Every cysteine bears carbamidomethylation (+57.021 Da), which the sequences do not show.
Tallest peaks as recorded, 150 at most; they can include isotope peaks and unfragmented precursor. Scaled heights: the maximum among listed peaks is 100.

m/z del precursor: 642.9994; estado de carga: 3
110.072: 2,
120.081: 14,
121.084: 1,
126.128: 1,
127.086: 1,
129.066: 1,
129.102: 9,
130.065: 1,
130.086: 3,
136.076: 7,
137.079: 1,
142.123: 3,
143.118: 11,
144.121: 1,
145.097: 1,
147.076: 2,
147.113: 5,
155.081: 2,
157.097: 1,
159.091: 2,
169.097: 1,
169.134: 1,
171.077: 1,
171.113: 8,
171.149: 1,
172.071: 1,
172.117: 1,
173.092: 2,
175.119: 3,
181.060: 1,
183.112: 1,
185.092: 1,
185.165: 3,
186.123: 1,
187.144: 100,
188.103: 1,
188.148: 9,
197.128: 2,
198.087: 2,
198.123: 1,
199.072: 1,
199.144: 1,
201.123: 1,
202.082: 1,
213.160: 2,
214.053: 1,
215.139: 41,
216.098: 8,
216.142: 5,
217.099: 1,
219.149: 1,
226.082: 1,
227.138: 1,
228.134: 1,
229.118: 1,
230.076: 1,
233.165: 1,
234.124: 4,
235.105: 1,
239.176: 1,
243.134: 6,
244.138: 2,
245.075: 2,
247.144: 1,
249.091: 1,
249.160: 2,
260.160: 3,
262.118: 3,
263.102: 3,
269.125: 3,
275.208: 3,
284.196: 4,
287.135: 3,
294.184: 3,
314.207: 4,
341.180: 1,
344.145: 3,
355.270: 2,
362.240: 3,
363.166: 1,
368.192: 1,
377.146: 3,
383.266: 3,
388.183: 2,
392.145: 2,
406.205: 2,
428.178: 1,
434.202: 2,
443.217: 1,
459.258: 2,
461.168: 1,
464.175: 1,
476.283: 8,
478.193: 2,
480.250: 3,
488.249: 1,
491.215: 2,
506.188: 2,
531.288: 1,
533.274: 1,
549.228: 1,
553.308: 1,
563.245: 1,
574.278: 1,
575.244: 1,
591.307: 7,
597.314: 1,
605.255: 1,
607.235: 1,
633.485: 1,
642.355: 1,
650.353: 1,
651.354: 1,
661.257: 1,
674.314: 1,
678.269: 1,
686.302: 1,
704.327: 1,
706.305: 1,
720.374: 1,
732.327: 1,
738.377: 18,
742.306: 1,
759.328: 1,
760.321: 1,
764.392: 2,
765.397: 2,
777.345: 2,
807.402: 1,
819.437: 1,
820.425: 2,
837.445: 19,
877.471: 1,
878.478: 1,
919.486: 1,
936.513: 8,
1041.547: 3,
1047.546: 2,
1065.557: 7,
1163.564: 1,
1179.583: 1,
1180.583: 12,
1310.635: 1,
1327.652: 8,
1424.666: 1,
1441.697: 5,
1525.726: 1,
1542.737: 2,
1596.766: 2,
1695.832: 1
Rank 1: TLVATNFDEVVFDNSKK
P(correct): 99%
Also possible: -
Elemental formula: C86H135N21O29
Mass error: +1.5 ppm
Intensity explained: 79%
Labelled peaks:
ion	m/z
imm F	120.081
imm F isotope	121.084
y1-H2O	129.102
y1-NH3	130.086
VA-CO internal	143.118
VA-CO internal isotope	144.121
AT-CO internal	145.097
y1	147.113
AT-H2O internal	155.081
VA internal	171.113
VV-CO internal	171.149
VA internal isotope	172.117
AT internal	173.092
LV-CO internal	185.165
a2	187.144
TN-CO internal	188.103
a2 isotope	188.148
b2-H2O	197.128
TN-H2O internal	198.087
VV internal	199.144
EV-CO internal	201.123
NS internal	202.082
LV internal	213.160
b2	215.139
TN internal	216.098
b2 isotope	216.142
TN internal isotope	217.099
VF-CO internal	219.149
EV internal	229.118
DN internal	230.076
NF-CO internal	234.124
DE internal	245.075
VF internal	247.144
NF internal	262.118
FD internal	263.102
ATN-H2O internal	269.125
y2	275.208
LVA internal	284.196
ATN internal	287.135
b3	314.207
DEV internal	344.145
y3	362.240
TNF internal	363.166
NFD internal	377.146
FDE internal	392.145
ATNF internal	434.202
DEVV internal	443.217
y4-NH3	459.258
FDNS internal	464.175
y4	476.283
TNFD internal	478.193
FDEV internal	491.215
NFDE internal	506.188
y5-NH3	574.278
y5	591.307
y6-H2O	720.374
y6	738.377
y7-H2O	819.437
y7-NH3	820.425
y7	837.445
y8-NH3	919.486
y8	936.513
y9-H2O	1047.546
y9	1065.557
y10-NH3	1163.564
y10	1180.583
y11-NH3	1310.635
y11	1327.652
y12-NH3	1424.666
y12	1441.697
y13-NH3	1525.726
y13	1542.737
y14-NH3	1596.766
y15-NH3	1695.832

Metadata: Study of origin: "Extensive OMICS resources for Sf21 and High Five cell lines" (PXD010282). The study covers Spodoptera frugiperda and Trichoplusia ni. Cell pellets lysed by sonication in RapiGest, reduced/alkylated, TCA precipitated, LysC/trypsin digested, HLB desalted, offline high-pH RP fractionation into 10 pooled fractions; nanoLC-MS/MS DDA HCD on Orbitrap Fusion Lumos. The sample: strain: Sf21; material: cells; extract: tryptic peptides, high pH reversed-phase prefractionated; method: MaxQuant Andromeda peak list, HCD FTMS. The digest was prepared with trypsin. Peaks come from MaxQuant's processed lists, in which most multiply charged fragments are given as 1+.